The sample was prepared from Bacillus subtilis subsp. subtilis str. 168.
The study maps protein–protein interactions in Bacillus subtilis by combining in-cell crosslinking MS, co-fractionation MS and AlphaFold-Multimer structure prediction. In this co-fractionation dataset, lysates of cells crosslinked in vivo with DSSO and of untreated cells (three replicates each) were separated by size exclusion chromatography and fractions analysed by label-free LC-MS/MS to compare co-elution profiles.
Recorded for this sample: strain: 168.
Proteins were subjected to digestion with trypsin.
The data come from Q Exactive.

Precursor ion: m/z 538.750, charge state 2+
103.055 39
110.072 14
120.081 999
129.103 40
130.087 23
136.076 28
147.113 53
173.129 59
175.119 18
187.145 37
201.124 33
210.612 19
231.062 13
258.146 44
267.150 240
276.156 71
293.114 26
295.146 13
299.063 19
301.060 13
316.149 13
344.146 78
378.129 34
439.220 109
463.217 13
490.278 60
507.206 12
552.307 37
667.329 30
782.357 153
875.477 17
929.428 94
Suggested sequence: FFDDIYEK, 99%
Mods: none
Share of listed intensity explained: 85%
Bond coverage: 7 of 7
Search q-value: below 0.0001
Protein's organism: Bacillus subtilis
Neutral mass: 1075.485 Da
Residues whose order the peaks leave open: none
Annotation: 147.11 -> y1, 276.16 -> y2, 439.22 -> y3, 552.31 -> y4, 667.33 -> y5, 782.36 -> y6, 929.43 -> y7, 295.15 -> b2, 129.10 -> y1-H2O, 130.09 -> y1-NH3, 258.15 -> y2-H2O, 267.15 -> a2, 231.06 -> internal DD, 293.11 -> internal YE, 344.15 -> internal DDI, 378.13 -> internal FDD, 120.08 -> imm(F), 136.08 -> imm(Y)